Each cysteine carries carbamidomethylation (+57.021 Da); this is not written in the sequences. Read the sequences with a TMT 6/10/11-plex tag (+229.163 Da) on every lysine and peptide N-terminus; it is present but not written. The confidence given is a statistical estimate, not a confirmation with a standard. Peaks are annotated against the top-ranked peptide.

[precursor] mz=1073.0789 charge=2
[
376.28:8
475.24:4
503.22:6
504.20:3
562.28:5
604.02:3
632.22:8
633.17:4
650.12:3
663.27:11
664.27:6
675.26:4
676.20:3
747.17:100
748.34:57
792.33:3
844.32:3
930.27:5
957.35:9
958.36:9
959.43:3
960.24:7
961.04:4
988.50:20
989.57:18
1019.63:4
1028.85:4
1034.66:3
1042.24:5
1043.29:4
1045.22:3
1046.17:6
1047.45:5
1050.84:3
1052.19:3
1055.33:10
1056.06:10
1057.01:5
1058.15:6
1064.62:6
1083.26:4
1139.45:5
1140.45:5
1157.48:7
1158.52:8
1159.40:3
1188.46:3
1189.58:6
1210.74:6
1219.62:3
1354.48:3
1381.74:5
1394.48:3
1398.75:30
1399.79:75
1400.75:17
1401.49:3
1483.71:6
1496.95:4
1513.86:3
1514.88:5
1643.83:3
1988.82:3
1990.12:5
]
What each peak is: 376.28 is y1; 562.28 is y2; 663.27 is y3; 792.33 is y4; 988.50 is y6; 1188.46 is y8; 1398.75 is y10; 1513.86 is y11; 503.22 is b3; 632.22 is b4; 747.17 is b5; 844.32 is b6; 957.35 is b7; 1157.48 is b9; 1381.74 is y10-NH3; 1139.45 is b9-H2O; 1140.45 is b9-NH3; 475.24 is a3; 633.17 is b4 13C; 664.27 is y3 13C; 748.34 is b5 13C
Possible identities:
1. GSEEDPLLSPVETWK (secure)
PTMs: only the fixed ones
Formula: C91[13C]8H155N19[15N]2O31
Theoretical neutral mass: 2144.1407 Da
Explained intensity: 50%
Backbone bonds with an ion: 10 of 14
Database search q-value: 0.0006
Protein match: Rho GTPase-activating protein 5 (ARHGAP5, Q13017)
Position in protein: 1194-1208
Taxon: Homo sapiens

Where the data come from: organism=Homo sapiens. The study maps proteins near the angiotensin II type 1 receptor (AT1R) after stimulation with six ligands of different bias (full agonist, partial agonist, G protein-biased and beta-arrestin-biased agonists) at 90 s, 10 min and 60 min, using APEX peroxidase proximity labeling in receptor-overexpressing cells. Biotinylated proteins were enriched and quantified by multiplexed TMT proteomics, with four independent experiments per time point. The sample: material: cells (streptavidin-enriched proximity-labeled proteins); genotype: doxycycline-inducible AT1R-APEX overexpression; extract: biotin-streptavidin enrichment; method: TMT multiplexed labeling, Orbitrap. Digested with trypsin. Fragmentation = CID. MS2 resolution: low (0.5 m/z tolerance).